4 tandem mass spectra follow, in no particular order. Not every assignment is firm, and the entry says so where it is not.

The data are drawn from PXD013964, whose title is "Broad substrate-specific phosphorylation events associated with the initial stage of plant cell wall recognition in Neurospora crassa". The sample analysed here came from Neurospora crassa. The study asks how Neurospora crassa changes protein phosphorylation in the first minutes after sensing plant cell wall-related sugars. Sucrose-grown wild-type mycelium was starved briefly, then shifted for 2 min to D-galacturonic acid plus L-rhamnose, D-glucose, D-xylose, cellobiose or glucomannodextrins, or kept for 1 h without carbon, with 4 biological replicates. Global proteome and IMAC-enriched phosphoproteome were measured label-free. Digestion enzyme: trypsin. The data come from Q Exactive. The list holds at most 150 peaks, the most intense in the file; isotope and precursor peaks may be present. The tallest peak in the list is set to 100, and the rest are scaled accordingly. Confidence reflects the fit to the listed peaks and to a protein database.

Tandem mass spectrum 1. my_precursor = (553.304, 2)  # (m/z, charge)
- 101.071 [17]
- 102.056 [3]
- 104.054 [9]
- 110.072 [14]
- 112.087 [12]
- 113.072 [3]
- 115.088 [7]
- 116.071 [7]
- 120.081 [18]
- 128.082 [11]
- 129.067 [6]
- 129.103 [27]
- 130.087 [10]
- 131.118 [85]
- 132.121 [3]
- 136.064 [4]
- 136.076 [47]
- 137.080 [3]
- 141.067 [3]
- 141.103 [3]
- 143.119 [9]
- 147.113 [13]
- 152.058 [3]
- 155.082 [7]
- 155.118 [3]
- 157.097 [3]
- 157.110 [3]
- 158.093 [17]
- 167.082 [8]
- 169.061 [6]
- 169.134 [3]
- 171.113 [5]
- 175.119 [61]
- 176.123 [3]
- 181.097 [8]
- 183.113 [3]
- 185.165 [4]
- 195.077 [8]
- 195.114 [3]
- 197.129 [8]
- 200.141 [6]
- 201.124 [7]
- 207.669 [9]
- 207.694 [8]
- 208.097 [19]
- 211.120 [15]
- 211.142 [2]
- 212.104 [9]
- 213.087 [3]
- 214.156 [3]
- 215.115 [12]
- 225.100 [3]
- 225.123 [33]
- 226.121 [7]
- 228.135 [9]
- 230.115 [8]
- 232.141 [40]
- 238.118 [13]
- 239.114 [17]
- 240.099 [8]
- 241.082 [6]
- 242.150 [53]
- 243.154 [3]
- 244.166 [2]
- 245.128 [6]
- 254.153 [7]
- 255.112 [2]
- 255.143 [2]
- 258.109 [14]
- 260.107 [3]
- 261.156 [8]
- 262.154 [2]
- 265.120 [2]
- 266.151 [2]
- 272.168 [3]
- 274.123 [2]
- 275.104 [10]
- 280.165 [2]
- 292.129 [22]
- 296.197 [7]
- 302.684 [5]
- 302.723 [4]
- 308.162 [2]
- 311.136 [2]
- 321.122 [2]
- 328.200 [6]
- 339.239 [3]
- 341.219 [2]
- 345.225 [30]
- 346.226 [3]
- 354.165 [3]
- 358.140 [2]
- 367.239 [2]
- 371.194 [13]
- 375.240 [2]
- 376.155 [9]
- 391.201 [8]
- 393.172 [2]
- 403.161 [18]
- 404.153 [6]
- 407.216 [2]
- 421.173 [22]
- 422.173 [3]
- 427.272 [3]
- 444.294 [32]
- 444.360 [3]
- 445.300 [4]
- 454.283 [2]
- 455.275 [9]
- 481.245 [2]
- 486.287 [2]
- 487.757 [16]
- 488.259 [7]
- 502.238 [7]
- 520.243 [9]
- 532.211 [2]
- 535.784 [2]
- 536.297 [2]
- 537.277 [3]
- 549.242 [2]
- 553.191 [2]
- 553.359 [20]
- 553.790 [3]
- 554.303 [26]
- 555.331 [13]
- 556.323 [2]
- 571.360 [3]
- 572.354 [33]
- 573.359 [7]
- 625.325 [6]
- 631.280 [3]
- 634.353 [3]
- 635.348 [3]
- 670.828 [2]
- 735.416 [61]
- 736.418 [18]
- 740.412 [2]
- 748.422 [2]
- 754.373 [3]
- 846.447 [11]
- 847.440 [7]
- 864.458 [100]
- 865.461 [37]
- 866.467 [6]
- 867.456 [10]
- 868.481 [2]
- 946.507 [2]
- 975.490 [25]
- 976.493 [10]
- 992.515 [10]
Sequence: LQEYQVIGR
How sure: 99%
Modifications: none | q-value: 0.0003
Identified fragments: 175.119 -> y(1), 232.141 -> y(2), 345.225 -> y(3), 444.294 -> y(4), 572.354 -> y(5), 735.416 -> y(6), 864.458 -> y(7), 992.515 -> y(8), 242.150 -> b(2), 371.194 -> b(3), 157.110 -> y(1)-H2O, 158.093 -> y(1)-NH3, 215.115 -> y(2)-NH3, 328.200 -> y(3)-NH3, 555.331 -> y(5)-NH3, 846.447 -> y(7)-H2O, 847.440 -> y(7)-NH3, 975.490 -> y(8)-NH3, 487.757 -> y(8)-H2O²⁺, 225.123 -> b(2)-NH3, 354.165 -> b(3)-NH3, 214.156 -> a(2), 143.119 -> internal-IG-CO, 171.113 -> internal-IG, 200.141 -> internal-QV-CO, 228.135 -> internal-QV, 230.115 -> internal-QE-CO, 240.099 -> internal-QE-H2O, 258.109 -> internal-QE, 292.129 -> internal-YQ, 341.219 -> internal-QVI, 391.201 -> internal-YQV, 403.161 -> internal-QEY-H2O, 421.173 -> internal-QEY, 520.243 -> internal-EYQV, 101.071 -> Q immonium, 102.056 -> E immonium, 112.087 -> R-NH3 immonium, 136.076 -> Y immonium, 137.080 -> Y immonium iso1, 176.123 -> y(1) iso1, 243.154 -> b(2) iso1, 346.226 -> y(3) iso1, 422.173 -> internal-QEY iso1, 445.300 -> y(4) iso1, 488.259 -> y(8)-H2O²⁺ iso1, 573.359 -> y(5) iso1, 736.418 -> y(6) iso1, 865.461 -> y(7) iso1, 866.467 -> y(7) iso2, 976.493 -> y(8)-NH3 iso1

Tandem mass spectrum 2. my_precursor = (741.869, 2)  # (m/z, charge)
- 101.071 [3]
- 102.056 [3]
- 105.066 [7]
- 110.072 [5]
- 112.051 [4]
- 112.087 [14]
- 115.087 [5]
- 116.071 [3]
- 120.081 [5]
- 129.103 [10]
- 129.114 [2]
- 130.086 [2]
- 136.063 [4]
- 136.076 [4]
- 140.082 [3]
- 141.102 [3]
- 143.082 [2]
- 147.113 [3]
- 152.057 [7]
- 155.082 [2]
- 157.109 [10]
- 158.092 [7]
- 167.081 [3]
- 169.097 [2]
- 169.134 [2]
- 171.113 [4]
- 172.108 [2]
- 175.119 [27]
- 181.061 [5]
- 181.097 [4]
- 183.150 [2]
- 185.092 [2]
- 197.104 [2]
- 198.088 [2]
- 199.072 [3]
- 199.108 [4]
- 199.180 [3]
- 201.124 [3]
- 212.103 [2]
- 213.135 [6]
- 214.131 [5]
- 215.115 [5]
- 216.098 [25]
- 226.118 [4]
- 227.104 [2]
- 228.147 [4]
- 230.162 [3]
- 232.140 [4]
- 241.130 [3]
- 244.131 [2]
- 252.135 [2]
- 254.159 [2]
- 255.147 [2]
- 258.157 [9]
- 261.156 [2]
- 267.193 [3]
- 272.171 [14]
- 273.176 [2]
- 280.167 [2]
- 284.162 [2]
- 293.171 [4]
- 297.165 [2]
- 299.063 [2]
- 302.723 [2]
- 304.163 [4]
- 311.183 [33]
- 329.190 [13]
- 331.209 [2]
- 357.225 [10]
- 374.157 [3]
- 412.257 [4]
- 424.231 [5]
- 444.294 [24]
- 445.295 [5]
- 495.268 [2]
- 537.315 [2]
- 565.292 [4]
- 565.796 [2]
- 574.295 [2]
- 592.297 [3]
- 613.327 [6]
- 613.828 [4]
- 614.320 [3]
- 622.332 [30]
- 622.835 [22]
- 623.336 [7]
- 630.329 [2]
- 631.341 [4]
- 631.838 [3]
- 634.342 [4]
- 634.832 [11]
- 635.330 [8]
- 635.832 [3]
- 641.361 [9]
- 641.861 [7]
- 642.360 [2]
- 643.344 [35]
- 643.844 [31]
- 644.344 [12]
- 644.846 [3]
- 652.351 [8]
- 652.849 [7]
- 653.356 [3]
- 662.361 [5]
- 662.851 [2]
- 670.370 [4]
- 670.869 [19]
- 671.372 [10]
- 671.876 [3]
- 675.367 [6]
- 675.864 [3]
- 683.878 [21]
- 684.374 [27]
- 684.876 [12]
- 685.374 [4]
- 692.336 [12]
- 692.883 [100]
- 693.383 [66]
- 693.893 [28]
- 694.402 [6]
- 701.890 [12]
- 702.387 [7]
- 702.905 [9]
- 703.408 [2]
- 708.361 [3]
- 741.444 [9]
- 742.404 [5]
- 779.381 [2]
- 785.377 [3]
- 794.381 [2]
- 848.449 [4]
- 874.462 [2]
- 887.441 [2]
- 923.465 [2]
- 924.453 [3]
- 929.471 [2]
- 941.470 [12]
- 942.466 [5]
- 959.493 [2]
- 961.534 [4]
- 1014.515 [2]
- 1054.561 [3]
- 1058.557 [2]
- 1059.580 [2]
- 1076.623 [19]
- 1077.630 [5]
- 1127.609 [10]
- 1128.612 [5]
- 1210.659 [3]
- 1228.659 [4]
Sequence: RTPS[Phospho]ISTTDLVGR
How sure: 98%
Modifications: phosphorylation on S4 | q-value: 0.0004
Identified fragments: 175.119 -> y(1), 232.140 -> y(2), 331.209 -> y(3), 444.294 -> y(4), 848.449 -> y(8), 961.534 -> y(9), 258.157 -> b(2), 157.109 -> y(1)-H2O, 158.092 -> y(1)-NH3, 214.131 -> y(2)-H2O, 215.115 -> y(2)-NH3, 643.344 -> y(6)-NH3, 1127.609 -> y(11)-H3PO4, 1228.659 -> y(12)-H3PO4, 241.130 -> b(2)-NH3, 424.231 -> b(4)-H3PO4, 537.315 -> b(5)-H3PO4, 941.470 -> b(9)-H3PO4, 1054.561 -> b(10)-H3PO4, 129.114 -> a(1), 230.162 -> a(2), 692.883 -> prec-H3PO4²⁺, 112.087 -> R-NH3 immonium, 445.295 -> y(4) iso1, 644.344 -> y(6)-NH3 iso1, 693.383 -> prec-H3PO4²⁺ iso1, 942.466 -> b(9)-H3PO4 iso1, 1128.612 -> y(11)-H3PO4 iso1

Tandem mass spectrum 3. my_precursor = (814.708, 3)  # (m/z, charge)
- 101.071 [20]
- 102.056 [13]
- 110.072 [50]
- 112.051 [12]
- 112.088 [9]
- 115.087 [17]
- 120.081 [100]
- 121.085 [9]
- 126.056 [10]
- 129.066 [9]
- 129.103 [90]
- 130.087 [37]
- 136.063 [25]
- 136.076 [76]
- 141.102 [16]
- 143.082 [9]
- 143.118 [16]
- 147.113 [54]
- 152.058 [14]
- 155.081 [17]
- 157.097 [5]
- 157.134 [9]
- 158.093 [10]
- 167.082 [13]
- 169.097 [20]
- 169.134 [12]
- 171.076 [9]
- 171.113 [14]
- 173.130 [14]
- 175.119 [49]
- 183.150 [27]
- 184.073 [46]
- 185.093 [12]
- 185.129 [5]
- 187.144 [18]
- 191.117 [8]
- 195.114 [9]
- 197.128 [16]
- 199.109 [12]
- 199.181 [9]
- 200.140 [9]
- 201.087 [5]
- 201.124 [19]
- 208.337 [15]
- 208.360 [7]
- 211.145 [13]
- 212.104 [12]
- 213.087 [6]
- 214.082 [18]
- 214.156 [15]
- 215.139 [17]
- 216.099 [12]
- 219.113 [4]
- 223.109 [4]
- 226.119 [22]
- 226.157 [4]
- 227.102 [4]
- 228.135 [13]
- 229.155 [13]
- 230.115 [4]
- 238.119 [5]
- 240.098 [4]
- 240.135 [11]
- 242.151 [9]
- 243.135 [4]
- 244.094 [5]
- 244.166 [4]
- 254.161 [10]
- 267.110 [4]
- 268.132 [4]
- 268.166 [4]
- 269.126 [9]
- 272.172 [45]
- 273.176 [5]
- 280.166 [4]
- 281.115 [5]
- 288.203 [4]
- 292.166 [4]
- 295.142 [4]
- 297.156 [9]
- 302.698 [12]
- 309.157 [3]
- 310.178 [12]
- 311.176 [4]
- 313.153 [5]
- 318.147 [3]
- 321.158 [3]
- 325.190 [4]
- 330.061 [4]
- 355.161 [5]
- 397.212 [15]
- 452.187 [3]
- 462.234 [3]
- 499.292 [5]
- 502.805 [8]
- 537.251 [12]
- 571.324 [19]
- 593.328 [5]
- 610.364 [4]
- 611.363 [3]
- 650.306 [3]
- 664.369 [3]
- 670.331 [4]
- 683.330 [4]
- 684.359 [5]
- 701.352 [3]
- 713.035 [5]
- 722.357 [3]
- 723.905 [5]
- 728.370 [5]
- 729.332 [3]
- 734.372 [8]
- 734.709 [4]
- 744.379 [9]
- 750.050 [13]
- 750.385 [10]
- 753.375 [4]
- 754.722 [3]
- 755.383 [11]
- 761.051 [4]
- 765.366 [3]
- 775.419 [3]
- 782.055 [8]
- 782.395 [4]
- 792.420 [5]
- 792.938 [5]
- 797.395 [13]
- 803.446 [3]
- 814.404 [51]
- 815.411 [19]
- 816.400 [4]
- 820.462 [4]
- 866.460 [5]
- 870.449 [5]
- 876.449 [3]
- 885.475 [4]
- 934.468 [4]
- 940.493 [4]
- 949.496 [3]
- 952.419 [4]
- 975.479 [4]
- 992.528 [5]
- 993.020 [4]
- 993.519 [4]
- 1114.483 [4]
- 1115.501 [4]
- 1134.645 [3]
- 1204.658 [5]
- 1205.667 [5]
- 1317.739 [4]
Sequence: S[Phospho]GSM[Oxidation]SQNAHEIAEALRAPVSYK
How sure: 45%
Runners-up: SGS[Phospho]M[Oxidation]SQNAHEIAEALRAPVSYK (confidence 40%); something unlisted (confidence 15%)
The site of the modification is ambiguous.
Identified fragments for the leading candidate: 147.113 -> y(1), 310.178 -> y(2), 397.212 -> y(3), 199.109 -> y(3)²⁺, 593.328 -> y(5), 664.369 -> y(6), 820.462 -> y(7), 502.805 -> y(9)²⁺, 1204.658 -> y(11), 1317.739 -> y(12), 723.905 -> y(13)²⁺, 792.420 -> y(14)²⁺, 992.528 -> y(18)²⁺, 129.103 -> y(1)-H2O, 130.087 -> y(1)-NH3, 292.166 -> y(2)-H2O, 803.446 -> y(7)-NH3, 876.449 -> y(16)-NH3²⁺, 940.493 -> y(17)-NH3²⁺, 214.082 -> b(3)-H3PO4, 782.055 -> prec-H3PO4³⁺, 268.166 -> internal-APV, 101.071 -> Q immonium, 102.056 -> E immonium, 110.072 -> H immonium, 112.088 -> R-NH3 immonium, 136.076 -> Y immonium, 782.395 -> prec-H3PO4³⁺ iso1, 1205.667 -> y(11) iso1

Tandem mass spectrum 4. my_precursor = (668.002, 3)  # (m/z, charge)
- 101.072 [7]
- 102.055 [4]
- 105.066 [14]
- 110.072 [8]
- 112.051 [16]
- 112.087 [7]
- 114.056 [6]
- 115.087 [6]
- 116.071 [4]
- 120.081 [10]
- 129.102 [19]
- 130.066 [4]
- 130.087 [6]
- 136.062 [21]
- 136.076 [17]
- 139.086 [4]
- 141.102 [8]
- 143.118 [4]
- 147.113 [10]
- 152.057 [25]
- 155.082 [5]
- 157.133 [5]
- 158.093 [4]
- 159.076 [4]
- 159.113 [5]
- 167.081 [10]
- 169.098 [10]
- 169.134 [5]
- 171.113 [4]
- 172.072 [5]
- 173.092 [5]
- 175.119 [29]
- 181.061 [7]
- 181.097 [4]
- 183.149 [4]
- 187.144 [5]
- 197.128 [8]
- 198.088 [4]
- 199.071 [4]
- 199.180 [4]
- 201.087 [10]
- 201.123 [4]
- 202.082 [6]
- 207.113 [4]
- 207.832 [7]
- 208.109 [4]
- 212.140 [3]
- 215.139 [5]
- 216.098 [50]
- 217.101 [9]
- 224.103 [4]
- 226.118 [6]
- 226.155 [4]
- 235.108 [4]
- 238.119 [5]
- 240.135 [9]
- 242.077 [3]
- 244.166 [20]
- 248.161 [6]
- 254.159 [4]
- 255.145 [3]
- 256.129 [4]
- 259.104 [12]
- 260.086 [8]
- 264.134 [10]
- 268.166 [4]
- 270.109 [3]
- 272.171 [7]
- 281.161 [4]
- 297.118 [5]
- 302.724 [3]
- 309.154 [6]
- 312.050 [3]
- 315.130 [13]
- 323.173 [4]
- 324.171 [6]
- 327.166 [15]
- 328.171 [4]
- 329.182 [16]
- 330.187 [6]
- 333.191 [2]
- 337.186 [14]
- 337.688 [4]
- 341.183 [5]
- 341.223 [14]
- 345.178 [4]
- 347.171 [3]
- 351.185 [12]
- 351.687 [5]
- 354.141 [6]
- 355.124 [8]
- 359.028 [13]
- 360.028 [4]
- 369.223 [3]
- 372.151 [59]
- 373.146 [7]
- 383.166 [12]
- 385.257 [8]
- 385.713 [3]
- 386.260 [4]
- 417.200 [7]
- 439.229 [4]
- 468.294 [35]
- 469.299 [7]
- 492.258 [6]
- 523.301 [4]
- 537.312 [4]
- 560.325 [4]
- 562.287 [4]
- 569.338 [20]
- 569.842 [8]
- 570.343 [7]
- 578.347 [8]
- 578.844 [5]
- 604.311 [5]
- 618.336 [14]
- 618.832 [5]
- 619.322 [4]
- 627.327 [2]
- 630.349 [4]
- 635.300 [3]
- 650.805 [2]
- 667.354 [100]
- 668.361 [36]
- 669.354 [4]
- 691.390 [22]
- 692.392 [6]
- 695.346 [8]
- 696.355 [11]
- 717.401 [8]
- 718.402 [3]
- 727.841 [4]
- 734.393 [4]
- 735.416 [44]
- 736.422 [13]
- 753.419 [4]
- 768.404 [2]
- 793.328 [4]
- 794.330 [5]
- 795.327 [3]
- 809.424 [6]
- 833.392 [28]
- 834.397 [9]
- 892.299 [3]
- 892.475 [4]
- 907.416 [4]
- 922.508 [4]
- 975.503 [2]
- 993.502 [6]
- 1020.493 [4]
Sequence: PAATPPS[Phospho]PPLTGTGTGTGITK
How sure: 75%
Runners-up: PAAT[Phospho]PPSPPLTGTGTGTGITK (confidence 5%); something unlisted (confidence 20%)
The site of the modification is ambiguous.
Identified fragments for the leading candidate: 147.113 -> y(1), 248.161 -> y(2), 892.475 -> y(10), 169.098 -> b(2), 240.135 -> b(3), 341.183 -> b(4), 129.102 -> y(1)-H2O, 130.087 -> y(1)-NH3, 116.071 -> y(2)-NH3²⁺, 201.123 -> y(4)-NH3²⁺, 323.173 -> b(4)-H2O, 604.311 -> b(7)-H3PO4, 141.102 -> a(2), 212.140 -> a(3)